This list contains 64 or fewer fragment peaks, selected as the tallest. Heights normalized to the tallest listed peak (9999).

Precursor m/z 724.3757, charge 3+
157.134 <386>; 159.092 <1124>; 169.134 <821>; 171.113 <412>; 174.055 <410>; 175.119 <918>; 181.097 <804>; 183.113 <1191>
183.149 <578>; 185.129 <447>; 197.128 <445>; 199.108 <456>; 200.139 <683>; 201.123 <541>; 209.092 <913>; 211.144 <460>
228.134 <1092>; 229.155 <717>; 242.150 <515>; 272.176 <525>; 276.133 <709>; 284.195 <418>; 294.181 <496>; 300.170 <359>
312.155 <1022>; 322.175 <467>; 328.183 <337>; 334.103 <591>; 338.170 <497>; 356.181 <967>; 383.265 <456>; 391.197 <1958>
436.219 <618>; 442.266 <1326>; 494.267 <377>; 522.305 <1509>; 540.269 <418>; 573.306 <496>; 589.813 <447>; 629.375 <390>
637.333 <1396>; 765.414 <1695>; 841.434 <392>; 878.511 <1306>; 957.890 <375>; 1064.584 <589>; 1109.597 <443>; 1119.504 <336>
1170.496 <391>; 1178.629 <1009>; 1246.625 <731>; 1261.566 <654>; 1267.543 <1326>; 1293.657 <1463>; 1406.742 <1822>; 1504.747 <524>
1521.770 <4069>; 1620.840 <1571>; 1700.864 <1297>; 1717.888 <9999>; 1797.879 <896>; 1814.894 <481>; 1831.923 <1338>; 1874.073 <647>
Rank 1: EPLNPVDLDNWIKDYALR (0.99)
Mods: none | Formula: C99H151N25O30 | Calculated monoisotopic mass: 2170.1059 Da | Intensity explained: 68% | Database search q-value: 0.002 | Protein: Alpha-N-acetylglucosaminidase (NEMVEDRAFT_v1g89359, A7RQ06) | Location: 403-420 | Organism: Nematostella vectensis | Neutral mass: 2170.105 Da | Cleavage: one end was not made by the enzyme | Order taken from the database: E1-L3, Y15-L17
Annotated peaks: 175.12 -> y1, 522.31 -> y4, 637.33 -> y5, 765.41 -> y6, 878.51 -> y7, 1064.58 -> y8, 1178.63 -> y9, 589.81 -> y9^2, 1293.66 -> y10, 1406.74 -> y11, 1521.77 -> y12, 1620.84 -> y13, 1717.89 -> y14, 1831.92 -> y15, 1504.75 -> y12-NH3, 1700.86 -> y14-NH3, 1814.89 -> y15-NH3, 209.09 -> b2-H2O, 322.18 -> b3-H2O, 436.22 -> b4-H2O, 199.11 -> a2, 157.13 -> internal AL-CO, 169.13 -> internal PV-CO, 183.15 -> internal PL-CO, 185.13 -> internal AL, 197.13 -> internal PV, 200.14 -> internal LN-CO, 211.14 -> internal PL, 228.13 -> internal LN, 272.18 -> internal WI-CO, 300.17 -> internal WI, 312.16 -> internal PVD, 540.27 -> internal PVDLD, 159.09 -> imm. W

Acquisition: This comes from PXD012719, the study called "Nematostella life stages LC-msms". Sample from Nematostella vectensis. Proteins were digested with trypsin. Source instrument: Q Exactive. Where isotope peaks gave a fragment's charge, it was converted to its singly charged m/z.